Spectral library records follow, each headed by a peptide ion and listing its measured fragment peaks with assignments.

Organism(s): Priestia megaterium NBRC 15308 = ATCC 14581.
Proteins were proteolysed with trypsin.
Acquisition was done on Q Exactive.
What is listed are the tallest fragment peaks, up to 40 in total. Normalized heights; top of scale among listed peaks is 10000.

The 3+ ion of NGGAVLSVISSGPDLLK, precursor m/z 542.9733
m/z 120.081, intensità 6699
m/z 129.102, intensità 10000 y1-H2O+
m/z 130.086, intensità 5176 y1-NH3+
m/z 136.076, intensità 2776
m/z 141.102, intensità 1971
m/z 143.118, intensità 3298
m/z 147.113, intensità 7461 y1+
m/z 172.071, intensità 4243 b2+
m/z 183.113, intensità 6377
m/z 185.165, intensità 2837
m/z 200.139, intensità 3350
m/z 201.122, intensità 7769
m/z 213.086, intensità 3545
m/z 214.118, intensità 4177
m/z 226.155, intensità 1843
m/z 229.093, intensità 4944 b3+
m/z 240.134, intensità 2651
m/z 244.165, intensità 5786
m/z 253.093, intensità 2566
m/z 260.198, intensità 2260 y2+
m/z 282.180, intensità 3103
m/z 283.104, intensità 2113 b4-NH3+
m/z 300.130, intensità 5625 b4+
m/z 326.170, intensità 2444 internal PDL
m/z 339.131, intensità 2192
m/z 352.125, intensità 3420
m/z 354.177, intensità 3774
m/z 373.281, intensità 2031 y3+
m/z 380.155, intensità 2004
m/z 382.172, intensità 2869 b5-NH3+
m/z 451.193, intensità 4446
m/z 452.212, intensità 2385
m/z 468.218, intensità 9331
m/z 567.289, intensità 1821
m/z 585.363, intensità 2605 y5+
m/z 642.380, intensità 4863 y6+
m/z 729.412, intensità 7373 y7+
m/z 788.459, intensità 3967
m/z 816.447, intensità 8330 y8+
m/z 958.567, intensità 1956
Confidence in the match: 99%

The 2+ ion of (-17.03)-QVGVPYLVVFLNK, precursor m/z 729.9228
m/z 109.088, intensità 241
m/z 120.081, intensità 679 imm(F)
m/z 123.081, intensità 261
m/z 125.913, intensità 250
m/z 129.102, intensità 10000 y1-H2O+
m/z 130.086, intensità 285 y1-NH3+
m/z 136.076, intensità 1133 imm(Y)
m/z 147.112, intensità 424 y1+
m/z 183.113, intensità 1209 a2+
m/z 187.071, intensità 512
m/z 209.092, intensità 256
m/z 211.107, intensità 1304 b2+
m/z 213.161, intensità 318
m/z 226.118, intensità 715
m/z 233.128, intensità 5474
m/z 233.163, intensità 235
m/z 240.133, intensità 306 a3+
m/z 244.130, intensità 409 y2-NH3+
m/z 247.144, intensità 723
m/z 249.157, intensità 361
m/z 261.123, intensità 3811
m/z 261.156, intensità 1781 y2+
m/z 295.412, intensità 240
m/z 301.110, intensità 271
m/z 312.229, intensità 331 internal LVV
m/z 339.202, intensità 4897 a4+
m/z 351.039, intensità 266
m/z 367.198, intensità 229 b4+
m/z 374.203, intensità 1759
m/z 374.246, intensità 528 y3+
m/z 445.279, intensità 457
m/z 448.515, intensità 240
m/z 473.276, intensità 344 internal VPYL
m/z 521.307, intensità 1334 y4+
m/z 544.351, intensità 592
m/z 572.341, intensità 280 internal PYLVV
m/z 620.363, intensità 1163
m/z 719.434, intensità 782 y6+
m/z 832.525, intensità 741 y7+
m/z 1480.348, intensità 281
Confidence in the match: 99%

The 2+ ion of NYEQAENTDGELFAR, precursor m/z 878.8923
m/z 129.066, intensità 694
m/z 136.076, intensità 3669 imm(Y)
m/z 146.060, intensità 1589
m/z 158.092, intensità 438 y1-NH3+
m/z 175.119, intensità 2532 y1+
m/z 188.070, intensità 746
m/z 201.087, intensità 542 internal AE
m/z 233.093, intensità 1686
m/z 240.097, intensità 2112
m/z 242.077, intensità 1498
m/z 246.156, intensità 864 y2+
m/z 250.118, intensità 4919 a2+
m/z 261.087, intensità 3994 b2-NH3+
m/z 278.113, intensità 2466 b2+
m/z 297.118, intensità 331
m/z 300.155, intensità 714 internal GEL
m/z 304.129, intensità 314
m/z 311.135, intensità 1333
m/z 320.126, intensità 299
m/z 376.195, intensità 611 y3-NH3+
m/z 389.146, intensità 285 b3-H2O+
m/z 390.129, intensità 1293 b3-NH3+
m/z 393.224, intensità 1561 y3+
m/z 407.155, intensità 2605 b3+
m/z 431.157, intensità 706
m/z 506.307, intensità 2771 y4+
m/z 518.187, intensità 296 b4-NH3+
m/z 692.371, intensità 10000 y6+
m/z 807.397, intensità 1755 y7+
m/z 908.445, intensità 1390 y8+
m/z 1005.458, intensità 1069 y9-NH3+
m/z 1022.487, intensità 2406 y9+
m/z 1024.502, intensità 328
m/z 1133.528, intensità 597 y10-H2O+
m/z 1151.534, intensità 2417 y10+
m/z 1222.562, intensità 3159 y11+
m/z 1333.615, intensità 825
m/z 1351.641, intensità 371
m/z 1419.859, intensità 309
m/z 1601.056, intensità 330
Confidence in the match: 99%